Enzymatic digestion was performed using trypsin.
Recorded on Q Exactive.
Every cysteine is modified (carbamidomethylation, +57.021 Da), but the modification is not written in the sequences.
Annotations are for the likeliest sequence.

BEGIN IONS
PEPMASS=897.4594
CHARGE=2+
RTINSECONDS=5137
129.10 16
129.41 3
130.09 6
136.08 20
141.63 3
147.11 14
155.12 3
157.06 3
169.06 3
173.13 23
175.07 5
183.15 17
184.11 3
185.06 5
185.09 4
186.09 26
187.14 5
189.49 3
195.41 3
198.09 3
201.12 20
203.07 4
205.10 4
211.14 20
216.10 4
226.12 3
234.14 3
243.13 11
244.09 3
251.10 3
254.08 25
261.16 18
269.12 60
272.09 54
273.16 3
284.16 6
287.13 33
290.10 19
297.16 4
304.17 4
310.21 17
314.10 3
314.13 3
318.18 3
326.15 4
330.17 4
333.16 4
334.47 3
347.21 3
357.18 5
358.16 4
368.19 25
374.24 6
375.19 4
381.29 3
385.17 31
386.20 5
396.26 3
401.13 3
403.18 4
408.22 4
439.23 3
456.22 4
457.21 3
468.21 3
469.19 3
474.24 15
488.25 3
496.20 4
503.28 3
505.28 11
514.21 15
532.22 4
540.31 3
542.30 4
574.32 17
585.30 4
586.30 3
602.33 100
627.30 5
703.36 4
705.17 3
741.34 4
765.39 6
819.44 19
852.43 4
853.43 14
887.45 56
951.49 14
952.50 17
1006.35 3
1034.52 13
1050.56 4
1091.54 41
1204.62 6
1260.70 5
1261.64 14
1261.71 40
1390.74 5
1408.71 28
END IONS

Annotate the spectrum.
129.10 y1-H2O | 130.09 y1-NH3 | 147.11 y1 | 169.06 b2-NH3 | 186.09 b2 | 261.16 y2 | 269.12 b3-H2O | 287.13 b3 | 304.17 internal-VFG | 314.13 internal-PSE | 318.18 internal-FGL | 357.18 internal-ELN | 368.19 b4-H2O | 374.24 y3 | 385.17 internal-PSEA | 386.20 b4 | 503.28 y4 | 514.21 internal-PSEAE | 574.32 y5 | 627.30 internal-PSEAEL | 703.36 y6 | 853.43 y16-NH3^2 | 887.45 y8 | 1034.52 y9 | 1204.62 y11 | 1261.64 y12 | 1408.71 y13

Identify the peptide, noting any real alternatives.
- ANTVFGLGFPSEAELNK, probability 0.99

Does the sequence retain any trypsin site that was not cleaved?
No, none.

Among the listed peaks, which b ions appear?
b2, b3 and b4.

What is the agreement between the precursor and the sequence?
theoretical_mz=897.4571; error=+2.6 ppm.